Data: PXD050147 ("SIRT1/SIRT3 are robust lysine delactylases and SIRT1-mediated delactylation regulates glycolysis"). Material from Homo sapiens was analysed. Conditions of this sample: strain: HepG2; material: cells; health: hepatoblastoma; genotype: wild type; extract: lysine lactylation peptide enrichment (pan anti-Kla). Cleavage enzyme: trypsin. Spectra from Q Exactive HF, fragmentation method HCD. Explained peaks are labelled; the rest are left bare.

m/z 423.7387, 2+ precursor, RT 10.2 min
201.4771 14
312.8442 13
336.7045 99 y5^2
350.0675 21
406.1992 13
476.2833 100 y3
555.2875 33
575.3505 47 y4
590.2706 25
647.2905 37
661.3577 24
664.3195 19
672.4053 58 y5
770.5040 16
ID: SSPVTK(+72.02)R, 90%
Formula: C35H63N11O13
Calculated monoisotopic mass: 845.4607 Da
Precursor error: +2.6 ppm
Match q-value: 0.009
Source protein: Serine/arginine repetitive matrix protein 1 (SRRM1, Q8IYB3)
Residues: 645-651
Taxon: Homo sapiens
Observed mass: 845.463 Da
Residues the ladder does not order: T5-R7